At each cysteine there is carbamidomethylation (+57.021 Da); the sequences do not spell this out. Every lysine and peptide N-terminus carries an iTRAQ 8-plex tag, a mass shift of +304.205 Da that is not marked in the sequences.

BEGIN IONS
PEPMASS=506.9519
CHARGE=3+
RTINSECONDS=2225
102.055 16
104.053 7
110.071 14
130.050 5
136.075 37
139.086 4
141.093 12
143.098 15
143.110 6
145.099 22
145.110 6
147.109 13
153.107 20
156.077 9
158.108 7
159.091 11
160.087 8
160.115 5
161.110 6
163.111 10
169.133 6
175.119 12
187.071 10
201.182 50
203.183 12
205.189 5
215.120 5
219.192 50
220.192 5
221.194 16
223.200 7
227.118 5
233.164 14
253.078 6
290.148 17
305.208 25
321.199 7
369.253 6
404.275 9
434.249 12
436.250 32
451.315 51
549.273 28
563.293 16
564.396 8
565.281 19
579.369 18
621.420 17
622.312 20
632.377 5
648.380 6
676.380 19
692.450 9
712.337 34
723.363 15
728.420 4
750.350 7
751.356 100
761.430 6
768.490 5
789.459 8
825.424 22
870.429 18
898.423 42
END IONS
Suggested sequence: MEGEFIGK
Confidence: 0.95
Other possibilities: n/a
Mods: only the fixed ones; Intensity explained: 34%; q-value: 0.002
Assigned peaks: 451.315 -> y1+, 621.420 -> y3+, 768.490 -> y4+, 436.250 -> b1+, 622.312 -> b3+, 751.356 -> b4+, 898.423 -> b5+, 723.363 -> a4+, 870.429 -> a5+, 102.055 -> immonium E, 104.053 -> immonium M, 305.208 -> intact tag

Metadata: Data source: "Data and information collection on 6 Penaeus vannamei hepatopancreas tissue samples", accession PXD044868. Origin (species): Penaeus vannamei. Recorded for this sample: material: hepatopancreas; treatment: white spot syndrome virus infection; time: 12 h post infection. Protease: trypsin. Data acquired on Q Exactive HF.